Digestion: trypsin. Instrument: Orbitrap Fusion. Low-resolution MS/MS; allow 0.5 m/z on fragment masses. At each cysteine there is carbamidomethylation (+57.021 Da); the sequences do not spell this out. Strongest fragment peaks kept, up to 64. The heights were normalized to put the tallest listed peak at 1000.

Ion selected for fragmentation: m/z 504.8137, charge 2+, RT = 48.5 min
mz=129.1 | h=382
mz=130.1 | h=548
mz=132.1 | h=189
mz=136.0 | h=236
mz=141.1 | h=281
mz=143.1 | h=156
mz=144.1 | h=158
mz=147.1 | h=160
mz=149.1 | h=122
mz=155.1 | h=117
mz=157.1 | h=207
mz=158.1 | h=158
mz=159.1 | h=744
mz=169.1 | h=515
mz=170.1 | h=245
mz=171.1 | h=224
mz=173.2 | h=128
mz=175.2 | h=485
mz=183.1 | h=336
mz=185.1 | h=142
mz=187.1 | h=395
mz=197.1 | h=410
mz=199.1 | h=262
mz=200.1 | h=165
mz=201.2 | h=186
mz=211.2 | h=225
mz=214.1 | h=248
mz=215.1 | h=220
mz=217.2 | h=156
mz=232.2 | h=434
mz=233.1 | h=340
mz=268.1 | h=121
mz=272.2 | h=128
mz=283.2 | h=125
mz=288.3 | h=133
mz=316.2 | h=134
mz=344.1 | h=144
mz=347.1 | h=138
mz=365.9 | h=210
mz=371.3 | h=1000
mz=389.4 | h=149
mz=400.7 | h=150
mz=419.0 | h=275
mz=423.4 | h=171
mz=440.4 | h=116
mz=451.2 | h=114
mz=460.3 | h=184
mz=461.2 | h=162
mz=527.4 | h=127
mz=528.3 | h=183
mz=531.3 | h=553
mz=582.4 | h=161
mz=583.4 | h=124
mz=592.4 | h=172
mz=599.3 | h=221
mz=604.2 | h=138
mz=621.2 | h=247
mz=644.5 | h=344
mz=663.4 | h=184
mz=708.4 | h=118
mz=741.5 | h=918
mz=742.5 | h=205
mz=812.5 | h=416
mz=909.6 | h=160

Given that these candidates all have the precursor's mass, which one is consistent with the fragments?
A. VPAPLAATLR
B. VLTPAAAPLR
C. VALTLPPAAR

A
In terms of matched b and y ions, the counts are 12 for A, 4 for B and 3 for C.

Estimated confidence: 0.99
Assignments: 371.3 (y7++) | 741.5 (y7) | 531.3 (y5) | 169.1 (a2) | 175.2 (y1) | 812.5 (y8) | 197.1 (b2) | 644.5 (y6) | 157.1 (y1-H2O) | 742.5 (y7 iso1) | 460.3 (y4) | 909.6 (y9) | 389.4 (y3) | 347.1 (b4-H2O) | 288.3 (y2) | 268.1 (b3)